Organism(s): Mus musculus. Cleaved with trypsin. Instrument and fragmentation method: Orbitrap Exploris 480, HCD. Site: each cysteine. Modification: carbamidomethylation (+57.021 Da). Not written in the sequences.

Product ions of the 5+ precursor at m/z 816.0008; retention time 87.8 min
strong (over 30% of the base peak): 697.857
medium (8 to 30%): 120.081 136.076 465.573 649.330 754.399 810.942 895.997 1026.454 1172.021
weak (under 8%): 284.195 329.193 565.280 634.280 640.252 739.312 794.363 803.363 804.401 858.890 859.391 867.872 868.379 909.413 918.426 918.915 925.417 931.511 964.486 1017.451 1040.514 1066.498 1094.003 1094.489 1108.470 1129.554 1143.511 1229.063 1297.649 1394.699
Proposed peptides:
#1 [Gln->pyro-Glu]-QHEDFVWLHDTLTETTDYAGLIIPPAPTKPDFDGPR (90%)
Mods: cyclisation to pyroglutamate on the N-terminus | Chemical formula: C187H271N45O58 | Monoisotopic mass: 4074.9640 Da | Precursor error: +0.9 ppm | Cleavages seen: 13 of 35 | Protein: Sorting nexin-5 (Snx5, Q9D8U8) | Order not fixed by the main ion series: Q1-V6, W7-T15, T16-D17, P25-A26, P27-K29, P30-D33, G34-R36
Annotation: Imm-F (120.081), Imm-Y (136.076), internal GLI (284.195), y(3) (329.193), y(13) 3+ (465.573), y(10) 2+ (565.280), y(12) 2+ (649.330), y(13) 2+ (697.857), b(6) (739.312), y(14) 2+ (754.399), b(13)-H2O 2+ (794.363), y(7) (803.363), y(15) 2+ (810.942), b(14)-H2O 2+ (858.890), b(14)-NH3 2+ (859.391), y(17) 2+ (895.997), b(15)-H2O 2+ (909.413), b(15) 2+ (918.426), y(18) 2+ (931.511), b(17)-H2O 2+ (1017.451), b(17) 2+ (1026.454), y(10) (1129.554), b(19) 2+ (1143.511), b(20) 2+ (1172.021), y(12) (1297.649), y(13) (1394.699)